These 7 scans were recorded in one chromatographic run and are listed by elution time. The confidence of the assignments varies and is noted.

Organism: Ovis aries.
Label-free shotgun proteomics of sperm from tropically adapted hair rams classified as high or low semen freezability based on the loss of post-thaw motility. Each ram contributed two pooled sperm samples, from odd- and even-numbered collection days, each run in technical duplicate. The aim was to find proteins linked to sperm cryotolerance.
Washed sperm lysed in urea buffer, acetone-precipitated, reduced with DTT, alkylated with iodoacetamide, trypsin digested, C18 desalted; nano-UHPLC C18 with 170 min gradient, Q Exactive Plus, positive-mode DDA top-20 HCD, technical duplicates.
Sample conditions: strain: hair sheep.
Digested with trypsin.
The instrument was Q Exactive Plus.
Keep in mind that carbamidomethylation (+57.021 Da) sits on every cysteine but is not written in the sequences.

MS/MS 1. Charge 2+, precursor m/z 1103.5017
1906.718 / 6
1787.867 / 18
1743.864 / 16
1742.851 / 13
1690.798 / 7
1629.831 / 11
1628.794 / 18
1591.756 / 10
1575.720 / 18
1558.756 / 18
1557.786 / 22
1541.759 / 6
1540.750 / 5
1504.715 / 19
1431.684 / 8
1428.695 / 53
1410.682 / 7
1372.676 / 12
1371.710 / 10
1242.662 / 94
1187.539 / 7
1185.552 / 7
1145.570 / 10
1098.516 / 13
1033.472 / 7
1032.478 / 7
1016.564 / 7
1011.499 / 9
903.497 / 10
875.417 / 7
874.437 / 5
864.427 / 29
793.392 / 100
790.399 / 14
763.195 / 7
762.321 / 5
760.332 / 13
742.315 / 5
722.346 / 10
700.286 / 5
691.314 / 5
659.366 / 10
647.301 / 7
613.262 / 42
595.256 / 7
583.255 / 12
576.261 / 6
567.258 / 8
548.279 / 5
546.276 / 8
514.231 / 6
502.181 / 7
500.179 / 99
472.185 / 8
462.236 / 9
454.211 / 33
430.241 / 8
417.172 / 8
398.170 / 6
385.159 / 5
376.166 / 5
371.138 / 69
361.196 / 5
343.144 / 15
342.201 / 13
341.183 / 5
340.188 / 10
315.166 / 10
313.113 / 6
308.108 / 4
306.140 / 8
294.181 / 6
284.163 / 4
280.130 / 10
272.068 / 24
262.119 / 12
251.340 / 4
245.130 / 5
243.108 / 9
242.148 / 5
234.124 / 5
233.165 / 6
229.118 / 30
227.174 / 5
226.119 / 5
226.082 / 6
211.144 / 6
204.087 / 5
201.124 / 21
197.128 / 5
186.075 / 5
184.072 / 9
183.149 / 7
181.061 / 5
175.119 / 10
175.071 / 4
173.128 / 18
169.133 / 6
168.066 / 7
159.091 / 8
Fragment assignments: 294.181 y2 +FK | 454.211 y3 +C | 583.255 y4 +E | 793.392 y6 +PL | 864.427 y7 +A | 1011.499 y8 +F | 1098.516 y9 +S | 1185.552 y10 +S | 1575.720 y14 | 272.068 b2-H2O | 371.138 b3-H2O | 500.179 b4-H2O | 613.262 b5-H2O | 760.332 b6-H2O | 340.188 internal-PLE | 342.201 internal-VEL
Plausible peptides:
  Q[Deamidated]CVELFGEGSSFAPLECFK (prob. 60%)
  QCVELFGEGSSFAPLECFK at M+1 (prob. 30%)
Deamidation and a 13C precursor both add about 1 Da.

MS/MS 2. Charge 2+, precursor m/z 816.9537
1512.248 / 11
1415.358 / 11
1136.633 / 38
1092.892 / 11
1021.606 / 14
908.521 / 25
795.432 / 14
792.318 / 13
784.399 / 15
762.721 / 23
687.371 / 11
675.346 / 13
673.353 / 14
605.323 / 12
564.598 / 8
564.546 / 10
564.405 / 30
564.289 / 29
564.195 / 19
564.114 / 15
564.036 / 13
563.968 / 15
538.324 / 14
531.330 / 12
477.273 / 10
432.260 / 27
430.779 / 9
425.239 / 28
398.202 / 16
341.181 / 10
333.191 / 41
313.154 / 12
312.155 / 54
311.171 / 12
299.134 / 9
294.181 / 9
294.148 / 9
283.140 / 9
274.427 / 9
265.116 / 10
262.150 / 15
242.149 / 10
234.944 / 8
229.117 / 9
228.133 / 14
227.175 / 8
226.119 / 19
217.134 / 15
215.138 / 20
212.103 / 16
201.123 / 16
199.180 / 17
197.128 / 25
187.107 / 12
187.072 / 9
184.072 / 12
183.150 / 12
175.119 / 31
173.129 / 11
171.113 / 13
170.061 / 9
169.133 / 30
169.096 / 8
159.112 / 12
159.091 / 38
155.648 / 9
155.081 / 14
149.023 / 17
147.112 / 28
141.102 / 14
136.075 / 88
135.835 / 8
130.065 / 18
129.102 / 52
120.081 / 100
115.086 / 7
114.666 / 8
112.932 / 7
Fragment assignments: 147.112 y1 +K | 333.191 y2 +W | 432.260 y3 +V | 531.330 y4 +V | 795.432 y6 +TY | 908.521 y7 +L | 1021.606 y8 +I | 1136.633 y9 +D | 187.107 b2 +VS | 398.202 b4 +NP | 129.102 y1-H2O | 169.096 b2-H2O | 283.140 b3-H2O | 159.112 a2 | 299.134 internal-SNP | 311.171 internal-NPV | 312.155 internal-PVD | 425.239 internal-PVDI | 477.273 internal-LTYV | 538.324 internal-PVDIL | 136.075 immonium Y | 159.091 immonium W
Plausible peptides:
  VSNPVDILTYVVWK (prob. 99%)

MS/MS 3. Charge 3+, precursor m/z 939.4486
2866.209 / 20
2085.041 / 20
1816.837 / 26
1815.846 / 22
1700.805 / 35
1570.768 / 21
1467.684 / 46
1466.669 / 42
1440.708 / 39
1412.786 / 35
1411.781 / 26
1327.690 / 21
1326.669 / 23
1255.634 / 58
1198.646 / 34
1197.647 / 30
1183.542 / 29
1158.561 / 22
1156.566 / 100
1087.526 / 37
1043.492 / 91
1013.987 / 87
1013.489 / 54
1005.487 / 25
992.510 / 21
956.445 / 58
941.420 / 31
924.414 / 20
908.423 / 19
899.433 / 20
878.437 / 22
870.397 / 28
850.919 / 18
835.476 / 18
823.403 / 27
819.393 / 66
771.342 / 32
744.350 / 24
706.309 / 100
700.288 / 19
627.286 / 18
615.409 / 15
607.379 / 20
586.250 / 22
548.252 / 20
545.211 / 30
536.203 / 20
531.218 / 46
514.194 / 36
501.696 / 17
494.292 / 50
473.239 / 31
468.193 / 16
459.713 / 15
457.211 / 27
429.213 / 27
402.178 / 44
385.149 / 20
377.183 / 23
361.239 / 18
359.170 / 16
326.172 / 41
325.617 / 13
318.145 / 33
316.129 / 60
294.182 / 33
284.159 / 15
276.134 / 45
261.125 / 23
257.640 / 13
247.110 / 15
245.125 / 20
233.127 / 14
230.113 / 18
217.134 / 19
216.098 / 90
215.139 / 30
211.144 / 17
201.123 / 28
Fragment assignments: 377.183 y3 +SDR | 548.252 y6 +GGG | 706.309 y8 +GT | 819.393 y9 +L | 956.445 y10 +H | 1043.492 y11 +S | 1156.566 y12 +L | 1255.634 y13 +V | 1326.669 y14 +A | 1440.708 y15 +N | 1700.805 y17 +ME | 850.919 y17^2+ | 1815.846 y18 +D | 908.423 y18^2+ | 1013.489 y20^2+ +PL | 216.098 b2 +TN | 402.178 b3 +W | 531.218 b4 +E | 359.170 y3-H2O | 385.149 b3-NH3 | 514.194 b4-NH3 | 627.286 b5-NH3 | 1183.542 b22-NH3^2+ | 201.123 internal-LS | 211.144 internal-PL | 316.129 internal-WE | 326.172 internal-PLD | 429.213 internal-WEI | 457.211 internal-PLDM | 473.239 internal-FPLD | 586.250 internal-PLDME | 1013.987 y20^2+ M+1 | 1816.837 y18 M+1
Plausible peptides:
  TNWEIFPLDMENAVLSHLGTGGGSDR (prob. 99%)

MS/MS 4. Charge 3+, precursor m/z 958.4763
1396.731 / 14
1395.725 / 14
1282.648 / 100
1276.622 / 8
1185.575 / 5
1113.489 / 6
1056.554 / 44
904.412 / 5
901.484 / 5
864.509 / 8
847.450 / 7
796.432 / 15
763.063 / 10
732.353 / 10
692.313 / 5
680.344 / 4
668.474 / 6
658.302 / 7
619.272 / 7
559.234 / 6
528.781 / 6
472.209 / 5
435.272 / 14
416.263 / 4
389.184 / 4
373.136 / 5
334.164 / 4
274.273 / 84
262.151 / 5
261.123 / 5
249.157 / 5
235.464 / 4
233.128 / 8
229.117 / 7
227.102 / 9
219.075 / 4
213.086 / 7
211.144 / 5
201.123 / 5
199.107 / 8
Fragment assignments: 435.272 y3 +FLR | 796.432 y6 +FVD | 1056.554 y8 +PY | 528.781 y8^2+ | 1185.575 y9 +E | 1282.648 y10 +P | 1395.725 y11 +L | 559.234 b5 | 658.302 b6 +V | 1113.489 b11 | 199.107 internal-PE-CO | 201.123 internal-VE-CO | 211.144 internal-LP | 213.086 internal-PD | 227.102 internal-PE | 229.117 internal-VE | 233.128 internal-PY-CO | 261.123 internal-PY | 373.136 internal-EEN | 619.272 internal-PDVGSY | 1396.731 y11 M+1
Plausible peptides:
  SVEENVSPDVGSYILPEPYFVDFLR at M+2 (prob. 90%)

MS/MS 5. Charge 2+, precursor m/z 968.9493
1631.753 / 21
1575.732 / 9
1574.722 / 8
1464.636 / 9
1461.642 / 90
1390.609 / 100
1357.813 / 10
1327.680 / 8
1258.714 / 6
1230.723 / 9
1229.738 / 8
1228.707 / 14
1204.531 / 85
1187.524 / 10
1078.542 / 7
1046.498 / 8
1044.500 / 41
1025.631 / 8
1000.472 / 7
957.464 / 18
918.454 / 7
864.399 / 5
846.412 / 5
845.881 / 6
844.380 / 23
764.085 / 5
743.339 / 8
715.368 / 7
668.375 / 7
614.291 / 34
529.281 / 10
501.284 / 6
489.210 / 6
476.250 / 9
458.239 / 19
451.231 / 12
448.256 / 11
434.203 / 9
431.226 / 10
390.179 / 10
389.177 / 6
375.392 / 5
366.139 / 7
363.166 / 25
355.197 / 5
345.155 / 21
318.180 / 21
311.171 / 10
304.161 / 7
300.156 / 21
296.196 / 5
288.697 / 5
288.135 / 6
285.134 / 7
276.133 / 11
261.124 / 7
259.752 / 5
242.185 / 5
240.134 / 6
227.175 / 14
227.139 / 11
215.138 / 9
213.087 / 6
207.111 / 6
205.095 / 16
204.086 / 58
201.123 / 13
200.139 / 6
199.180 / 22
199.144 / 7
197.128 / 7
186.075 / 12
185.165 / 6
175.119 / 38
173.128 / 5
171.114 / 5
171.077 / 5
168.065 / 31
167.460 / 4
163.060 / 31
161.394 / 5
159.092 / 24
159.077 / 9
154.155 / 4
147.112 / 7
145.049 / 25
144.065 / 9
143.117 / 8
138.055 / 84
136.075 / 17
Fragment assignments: 175.119 y1 +R | 304.161 y2 +E | 451.231 y3 +F | 614.291 y4 +Y | 743.339 y5 +E | 844.380 y6 +T | 957.464 y7 +L | 1044.500 y8 +S | 1204.531 y9 +C | 1390.609 y10 +W | 1461.642 y11 +A | 1574.722 y12 +L | 1631.753 y13 +G | 159.077 b2 +SA | 363.166 b4 +FG | 476.250 b5 +L | 434.203 y3-NH3 | 288.135 b3-H2O | 345.155 b4-H2O | 458.239 b5-H2O | 529.281 b6-H2O | 448.256 a5 | 143.117 internal-GL-CO | 171.114 internal-GL | 173.128 internal-SL-CO | 197.128 internal-LT-H2O | 201.123 internal-SL | 205.095 internal-FG | 215.138 internal-LT | 276.133 internal-AFG | 318.180 internal-FGL | 136.075 immonium Y | 159.092 immonium W | 1575.732 y12 M+1
Plausible peptides:
  SAFGLAWCSLTEYFER (prob. 99%)

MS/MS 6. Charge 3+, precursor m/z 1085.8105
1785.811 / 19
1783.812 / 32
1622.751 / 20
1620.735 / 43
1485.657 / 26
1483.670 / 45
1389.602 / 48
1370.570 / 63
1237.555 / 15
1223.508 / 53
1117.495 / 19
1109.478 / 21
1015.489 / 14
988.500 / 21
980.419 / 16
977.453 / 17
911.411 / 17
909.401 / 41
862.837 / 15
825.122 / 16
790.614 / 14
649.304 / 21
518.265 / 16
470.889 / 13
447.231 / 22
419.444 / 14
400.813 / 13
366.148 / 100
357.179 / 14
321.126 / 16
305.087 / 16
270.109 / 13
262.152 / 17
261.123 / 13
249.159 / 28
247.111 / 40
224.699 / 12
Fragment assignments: 262.152 y2 +SR | 447.231 y4 +GQ | 518.265 y5 +A | 649.304 y6 +M | 909.401 y8 +ME | 980.419 y9 +A | 1109.478 y10 +E | 1223.508 y11 +N | 1370.570 y12 +F | 1483.670 y13 +L | 1620.735 y14 +H | 1783.812 y15 +Y | 366.148 b3 +MAY
Plausible peptides:
  MAYISEAQEQSSFYHLFNEAMEMAGQSR (prob. 90%)

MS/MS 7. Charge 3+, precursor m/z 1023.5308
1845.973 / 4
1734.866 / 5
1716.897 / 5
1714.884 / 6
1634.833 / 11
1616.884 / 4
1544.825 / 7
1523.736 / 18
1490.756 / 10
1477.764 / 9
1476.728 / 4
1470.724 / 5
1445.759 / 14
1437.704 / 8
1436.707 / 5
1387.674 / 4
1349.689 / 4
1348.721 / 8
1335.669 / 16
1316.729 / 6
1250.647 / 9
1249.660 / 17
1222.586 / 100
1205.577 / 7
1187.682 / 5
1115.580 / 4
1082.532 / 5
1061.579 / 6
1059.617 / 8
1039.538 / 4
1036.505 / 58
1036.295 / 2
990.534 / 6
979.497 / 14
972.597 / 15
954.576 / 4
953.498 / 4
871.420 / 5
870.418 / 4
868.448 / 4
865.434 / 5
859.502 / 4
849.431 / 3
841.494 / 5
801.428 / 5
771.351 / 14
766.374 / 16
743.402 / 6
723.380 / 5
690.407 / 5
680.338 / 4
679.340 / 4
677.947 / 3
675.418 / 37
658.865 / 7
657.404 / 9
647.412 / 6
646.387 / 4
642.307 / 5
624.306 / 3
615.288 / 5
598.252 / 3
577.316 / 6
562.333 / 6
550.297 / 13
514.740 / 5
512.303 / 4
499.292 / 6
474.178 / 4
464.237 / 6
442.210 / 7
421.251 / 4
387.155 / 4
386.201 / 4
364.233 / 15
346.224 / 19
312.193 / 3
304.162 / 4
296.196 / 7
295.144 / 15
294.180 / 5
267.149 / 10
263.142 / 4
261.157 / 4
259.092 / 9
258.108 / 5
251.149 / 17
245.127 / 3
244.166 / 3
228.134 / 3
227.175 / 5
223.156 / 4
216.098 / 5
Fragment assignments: 304.162 y2 +ER | 550.297 y4 +FV | 679.340 y5 +E | 766.374 y6 +S | 865.434 y7 +V | 979.497 y8 +N | 1036.505 y9 +G | 1222.586 y10 +W | 1335.669 y11 +I | 1436.707 y12 +T | 1523.736 y13 +S | 251.149 b2 +HL | 364.233 b3 +L | 562.333 b5 +PT | 675.418 b6 +L | 859.502 b8 +PS | 972.597 b9 +L | 1059.617 b10 +S | 1187.682 b11 +Q | 1316.729 b12 +E | 658.865 b12^2+ | 1445.759 b13 +E | 723.380 b13^2+ | 1544.825 b14 +V | 1845.973 b17 +STI | 386.201 y3-NH3 | 346.224 b3-H2O | 657.404 b6-H2O | 841.494 b8-H2O | 421.251 b8-H2O^2+ | 954.576 b9-H2O | 1714.884 b16-H2O | 1250.647 b23-H2O^2+ | 223.156 a2 | 216.098 internal-SQ | 227.175 internal-LL | 258.108 internal-QE | 259.092 internal-EE | 294.180 internal-LPT-H2O | 312.193 internal-LPT | 642.307 internal-PSLSQE | 680.338 y5 M+1 | 1437.704 y12 M+1
Plausible peptides:
  HLLPTLPSLSQEEVSTIWGNVSEFVER at M+1 (prob. 99%)